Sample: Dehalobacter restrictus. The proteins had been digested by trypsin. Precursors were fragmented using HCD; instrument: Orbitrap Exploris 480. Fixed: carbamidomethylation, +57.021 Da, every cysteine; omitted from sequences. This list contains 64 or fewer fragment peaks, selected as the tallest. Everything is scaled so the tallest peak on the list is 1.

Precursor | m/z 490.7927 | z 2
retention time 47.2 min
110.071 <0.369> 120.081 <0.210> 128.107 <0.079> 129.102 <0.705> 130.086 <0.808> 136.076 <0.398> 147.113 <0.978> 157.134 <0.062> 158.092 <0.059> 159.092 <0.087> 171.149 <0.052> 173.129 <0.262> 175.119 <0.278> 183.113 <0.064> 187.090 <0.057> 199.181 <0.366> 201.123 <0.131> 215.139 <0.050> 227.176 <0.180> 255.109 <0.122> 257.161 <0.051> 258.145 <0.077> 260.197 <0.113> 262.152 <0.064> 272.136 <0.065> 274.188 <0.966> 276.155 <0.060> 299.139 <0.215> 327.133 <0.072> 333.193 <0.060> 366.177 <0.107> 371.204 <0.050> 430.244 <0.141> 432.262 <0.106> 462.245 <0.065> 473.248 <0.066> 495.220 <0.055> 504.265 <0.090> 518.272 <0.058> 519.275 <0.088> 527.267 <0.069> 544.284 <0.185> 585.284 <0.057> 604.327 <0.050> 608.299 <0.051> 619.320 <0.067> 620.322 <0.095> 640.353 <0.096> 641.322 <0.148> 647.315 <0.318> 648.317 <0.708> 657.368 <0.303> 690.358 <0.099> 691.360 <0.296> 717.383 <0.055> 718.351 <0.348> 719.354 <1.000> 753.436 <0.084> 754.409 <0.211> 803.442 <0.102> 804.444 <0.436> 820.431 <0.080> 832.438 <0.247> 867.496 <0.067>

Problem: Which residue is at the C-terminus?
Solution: K = lysine.

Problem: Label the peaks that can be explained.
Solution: Imm-H = 110.071; y1-H2O = 129.102; y1-NH3 = 130.086; y1 = 147.113; a2 = 199.181; b2 = 227.176; y2-H2O = 258.145; y2 = 276.155; internal-IHD = 366.177; internal-HDLE = 495.220; y4 = 504.265; y5 = 641.322; y6 = 754.409; y7 = 867.496

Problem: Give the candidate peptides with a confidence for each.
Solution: IIIHDLEK (prob. 99%)
Likely interfering peptide: DRVFEAIK/2 at m/z 489.27, with y2 = 260.197; b2 = 272.136; b3 = 371.204; b4 = 518.272; b5 = 647.315; b6 = 718.351